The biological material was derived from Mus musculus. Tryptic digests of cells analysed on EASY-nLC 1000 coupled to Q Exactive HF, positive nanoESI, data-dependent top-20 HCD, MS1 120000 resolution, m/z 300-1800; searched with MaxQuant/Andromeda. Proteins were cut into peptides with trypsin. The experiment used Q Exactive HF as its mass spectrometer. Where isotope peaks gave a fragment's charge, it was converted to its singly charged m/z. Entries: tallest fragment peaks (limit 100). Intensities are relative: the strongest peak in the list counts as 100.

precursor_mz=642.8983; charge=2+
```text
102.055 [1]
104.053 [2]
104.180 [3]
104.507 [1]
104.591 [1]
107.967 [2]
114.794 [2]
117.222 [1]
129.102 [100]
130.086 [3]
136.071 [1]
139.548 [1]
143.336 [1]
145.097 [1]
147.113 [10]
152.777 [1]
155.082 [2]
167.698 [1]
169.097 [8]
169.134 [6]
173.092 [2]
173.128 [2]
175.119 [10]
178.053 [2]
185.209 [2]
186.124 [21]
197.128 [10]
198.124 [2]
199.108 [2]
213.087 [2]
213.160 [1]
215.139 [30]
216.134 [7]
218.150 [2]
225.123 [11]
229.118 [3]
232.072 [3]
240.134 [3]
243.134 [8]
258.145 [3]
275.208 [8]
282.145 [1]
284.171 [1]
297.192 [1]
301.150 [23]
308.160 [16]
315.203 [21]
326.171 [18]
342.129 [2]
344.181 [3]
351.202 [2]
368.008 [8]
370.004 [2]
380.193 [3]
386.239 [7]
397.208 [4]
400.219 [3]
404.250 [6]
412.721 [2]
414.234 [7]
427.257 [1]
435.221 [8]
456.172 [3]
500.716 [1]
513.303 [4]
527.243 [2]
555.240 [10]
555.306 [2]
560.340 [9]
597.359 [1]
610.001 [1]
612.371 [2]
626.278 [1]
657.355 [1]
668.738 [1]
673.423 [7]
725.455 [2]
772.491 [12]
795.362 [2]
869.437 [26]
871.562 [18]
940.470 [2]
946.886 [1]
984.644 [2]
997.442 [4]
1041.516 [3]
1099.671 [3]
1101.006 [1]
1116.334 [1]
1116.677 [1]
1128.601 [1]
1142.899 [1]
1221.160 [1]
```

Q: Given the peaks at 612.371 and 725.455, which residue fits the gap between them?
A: That is a gap of 113.084, so it matches leucine or isoleucine (L/I) (residue mass 113.084).

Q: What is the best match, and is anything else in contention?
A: GKDIVVLGVEKK
Estimated probability: 99%

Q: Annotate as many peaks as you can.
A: imm E = 102.055, y1-H2O = 129.102, y1-NH3 = 130.086, y1 = 147.113, b2-NH3 = 169.097, b2 = 186.124, y2 = 275.208, b3 = 301.150, y3-H2O = 386.239, b4-NH3 = 397.208, y3 = 404.250, b4 = 414.234, int(DIVV) = 427.257, b5 = 513.303, y5 = 560.340, b6 = 612.371, y6 = 673.423, b7 = 725.455, y7 = 772.491, y8 = 871.562, y9 = 984.644, y10 = 1099.671

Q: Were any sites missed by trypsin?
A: Cleavage did not occur after K2 and K11; the total is 2.